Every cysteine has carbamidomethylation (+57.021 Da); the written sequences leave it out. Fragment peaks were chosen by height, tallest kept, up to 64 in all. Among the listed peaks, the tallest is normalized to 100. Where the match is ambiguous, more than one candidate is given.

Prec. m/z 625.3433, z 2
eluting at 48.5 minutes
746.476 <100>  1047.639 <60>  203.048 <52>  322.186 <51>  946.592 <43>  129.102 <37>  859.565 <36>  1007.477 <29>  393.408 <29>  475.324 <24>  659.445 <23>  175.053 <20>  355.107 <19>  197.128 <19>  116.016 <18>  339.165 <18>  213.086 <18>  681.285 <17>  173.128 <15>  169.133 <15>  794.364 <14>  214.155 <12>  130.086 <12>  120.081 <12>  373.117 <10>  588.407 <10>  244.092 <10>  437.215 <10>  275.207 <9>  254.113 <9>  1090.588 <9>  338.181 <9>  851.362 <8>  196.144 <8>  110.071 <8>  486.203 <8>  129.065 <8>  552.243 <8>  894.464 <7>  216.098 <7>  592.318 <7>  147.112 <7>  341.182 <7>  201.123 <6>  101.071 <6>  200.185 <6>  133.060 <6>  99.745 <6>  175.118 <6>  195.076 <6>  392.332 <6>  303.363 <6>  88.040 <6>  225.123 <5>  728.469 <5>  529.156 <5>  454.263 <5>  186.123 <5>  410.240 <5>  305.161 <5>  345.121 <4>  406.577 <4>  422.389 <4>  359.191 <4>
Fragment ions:
- 147.112: y1 +K
- 275.207: y2 +K
- 475.324: y4 +SL
- 588.407: y5 +L
- 659.445: y6 +A
- 746.476: y7 +S
- 859.565: y8 +L
- 946.592: y9 +S
- 1047.639: y10 +T
- 203.048: b1 +[Acetyl]-C
- 129.102: y1-H2O
- 130.086: y1-NH3
- 728.469: y7-H2O
- 373.117: b3-H2O
- 486.203: b4-H2O
- 175.053: a1
- 173.128: int SL-CO
- 201.123: int SL
- 359.191: int SLSA
Matches: {"[Acetyl]-CTSLSALSLKK": "99%"}
Calculated monoisotopic mass: 1248.6748 Da
Mass error: -2.2 ppm
Intensity explained: 50%
Protein: E2 ubiquitin-conjugating enzyme (G4V624)
Protein's organism: Schistosoma mansoni
Observed mass: 1248.672 Da
Order taken from the database: S8-L9

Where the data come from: The sample was taken from Schistosoma mansoni. Conditions of this sample: material: esophageal fragment of adult worm; time: adult, 45 days after mouse infection. Cleavage enzyme: trypsin. What were the spectra measured on? Q Exactive HF.